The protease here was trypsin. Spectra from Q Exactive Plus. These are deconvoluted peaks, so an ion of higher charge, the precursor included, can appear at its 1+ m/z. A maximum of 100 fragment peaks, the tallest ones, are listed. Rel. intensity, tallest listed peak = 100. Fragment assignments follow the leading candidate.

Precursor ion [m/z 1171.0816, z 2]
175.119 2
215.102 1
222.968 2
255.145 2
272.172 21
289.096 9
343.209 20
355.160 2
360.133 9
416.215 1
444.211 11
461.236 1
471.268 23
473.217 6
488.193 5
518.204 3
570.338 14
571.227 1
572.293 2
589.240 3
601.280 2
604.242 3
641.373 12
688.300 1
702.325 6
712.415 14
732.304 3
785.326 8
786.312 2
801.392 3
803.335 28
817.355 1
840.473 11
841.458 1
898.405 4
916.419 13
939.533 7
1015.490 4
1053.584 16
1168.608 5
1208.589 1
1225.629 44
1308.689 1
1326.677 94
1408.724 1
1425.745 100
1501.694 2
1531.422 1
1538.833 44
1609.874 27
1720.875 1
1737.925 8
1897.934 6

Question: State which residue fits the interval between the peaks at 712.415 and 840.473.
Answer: The gap equals 128.058 and corresponds to glutamine (Q), which has a residue mass of 128.059.

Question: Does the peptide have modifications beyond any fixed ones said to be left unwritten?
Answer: Yes. Modification list: carbamidomethylation on C6.

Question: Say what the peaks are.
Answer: 175.119 -> y1, 272.172 -> y2, 343.209 -> y3, 471.268 -> y4, 570.338 -> y5, 641.373 -> y6, 712.415 -> y7, 840.473 -> y8, 939.533 -> y9, 1053.584 -> y10, 1168.608 -> y11, 1225.629 -> y12, 1326.677 -> y13, 1425.745 -> y14, 1538.833 -> y15, 1609.874 -> y16, 1737.925 -> y17, 215.102 -> b2, 444.211 -> b5, 604.242 -> b6, 732.304 -> b7, 803.335 -> b8, 916.419 -> b9, 1015.490 -> b10, 1501.694 -> b15, 255.145 -> y2-NH3, 1408.724 -> y14-NH3, 355.160 -> b4-H2O, 785.326 -> b8-H2O, 786.312 -> b8-NH3, 898.405 -> b9-H2O, 416.215 -> a5, 289.096 -> C[Carbamidomethyl]Q internal, 360.133 -> AC[Carbamidomethyl]Q internal, 473.217 -> C[Carbamidomethyl]QAI internal

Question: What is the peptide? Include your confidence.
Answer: DVTGAC[Carbamidomethyl]QAIVTGDNVQAAVQAPR, near certain

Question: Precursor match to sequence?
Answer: Calculated m/z 1171.0819 implies an error of -0.2 ppm.

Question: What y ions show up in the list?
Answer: y1, y2, y3, y4, y5, y6, y7, y8, y9, y10, y11, y12, y13, y14, y15, y16 and y17.

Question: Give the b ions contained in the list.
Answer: b2, b5, b6, b7, b8, b9, b10 and b15.